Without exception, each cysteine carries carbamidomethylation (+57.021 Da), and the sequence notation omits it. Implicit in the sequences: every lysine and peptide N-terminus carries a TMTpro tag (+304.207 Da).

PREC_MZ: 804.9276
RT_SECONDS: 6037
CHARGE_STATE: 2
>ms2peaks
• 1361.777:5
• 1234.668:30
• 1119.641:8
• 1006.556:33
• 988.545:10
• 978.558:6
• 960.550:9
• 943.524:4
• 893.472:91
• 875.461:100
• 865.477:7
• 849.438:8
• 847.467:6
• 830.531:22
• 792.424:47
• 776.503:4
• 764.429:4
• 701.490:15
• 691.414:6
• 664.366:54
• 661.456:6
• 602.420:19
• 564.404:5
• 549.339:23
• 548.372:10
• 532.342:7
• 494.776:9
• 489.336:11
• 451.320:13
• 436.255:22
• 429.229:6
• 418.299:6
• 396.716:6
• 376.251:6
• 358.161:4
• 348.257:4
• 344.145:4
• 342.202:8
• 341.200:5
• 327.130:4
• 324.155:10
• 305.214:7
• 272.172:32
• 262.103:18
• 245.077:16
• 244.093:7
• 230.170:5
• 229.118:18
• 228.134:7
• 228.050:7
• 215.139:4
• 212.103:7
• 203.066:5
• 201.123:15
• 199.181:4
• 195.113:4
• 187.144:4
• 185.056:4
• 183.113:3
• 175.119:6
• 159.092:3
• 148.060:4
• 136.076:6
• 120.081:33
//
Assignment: MLDQTLLDLNE
Estimated probability: 99%
Molecular formula: C63[13C]7H118N14[15N]2O24S; Calculated mass: 1607.8401 Da; Precursor mass error: +0.3 ppm; Bond coverage: 10 of 10; Precursor neutral mass: 1607.841 Da; Stretches of unproven order: none
Interpreted peaks:
148.060 → y1
262.103 → y2
436.255 → b1
549.339 → b2
664.366 → b3
792.424 → b4
893.472 → b5
1006.556 → b6
1119.641 → b7
1234.668 → b8
244.093 → y2-H2O
245.077 → y2-NH3
358.161 → y3-NH3
875.461 → b5-H2O
988.545 → b6-H2O
764.429 → a4
865.477 → a5
978.558 → a6
187.144 → int(TL-CO)
201.123 → int(LD-CO)
215.139 → int(TL)
228.134 → int(LN)
229.118 → int(LD)
342.202 → int(LLD)
305.214 → intact tag

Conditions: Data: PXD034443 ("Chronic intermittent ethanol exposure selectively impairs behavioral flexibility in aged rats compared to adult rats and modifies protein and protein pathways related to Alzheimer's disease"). Species sampled: Rattus norvegicus. The sample: material: hippocampus; time: young adult (8 weeks old at start); tmt mix: ethanol gavage and water gavage rats; fraction: 20. The sample was digested using trypsin. Instrument used: Q Exactive HF.